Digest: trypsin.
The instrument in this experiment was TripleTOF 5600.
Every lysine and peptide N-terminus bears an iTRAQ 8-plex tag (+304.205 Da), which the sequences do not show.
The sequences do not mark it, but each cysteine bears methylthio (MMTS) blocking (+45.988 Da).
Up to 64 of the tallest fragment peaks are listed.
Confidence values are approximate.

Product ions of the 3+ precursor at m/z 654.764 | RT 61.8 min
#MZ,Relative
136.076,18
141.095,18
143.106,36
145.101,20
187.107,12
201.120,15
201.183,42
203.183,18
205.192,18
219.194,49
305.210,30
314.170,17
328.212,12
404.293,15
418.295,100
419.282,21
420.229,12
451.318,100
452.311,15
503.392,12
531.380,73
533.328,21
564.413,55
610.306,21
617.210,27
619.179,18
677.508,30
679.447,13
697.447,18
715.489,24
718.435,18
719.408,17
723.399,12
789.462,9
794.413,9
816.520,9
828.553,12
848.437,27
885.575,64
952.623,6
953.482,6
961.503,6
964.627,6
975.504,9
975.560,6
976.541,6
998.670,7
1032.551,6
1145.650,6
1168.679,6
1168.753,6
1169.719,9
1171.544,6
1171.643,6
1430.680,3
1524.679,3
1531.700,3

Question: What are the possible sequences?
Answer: LLPSIGLSTVLLK
Conf.: 0.99

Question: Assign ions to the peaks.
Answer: cleaved tag = 305.210, b1 = 418.295, y1 = 451.318, a2 = 503.392, b2 = 531.380, y2 = 564.413, b4-H2O = 697.447, b5 = 828.553, b6 = 885.575, y6 = 964.627, b7 = 998.670

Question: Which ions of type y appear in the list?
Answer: y1, y2 and y6.

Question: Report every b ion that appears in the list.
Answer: b1, b2, b5, b6 and b7.

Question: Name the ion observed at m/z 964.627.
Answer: The ion y6 accounts for m/z 964.627: the last 6 residues (STVLLK), charge 1+.

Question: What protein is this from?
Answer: Sterile alpha motif domain-containing protein 9 (SAMD9, Q5K651), residues 631 to 643.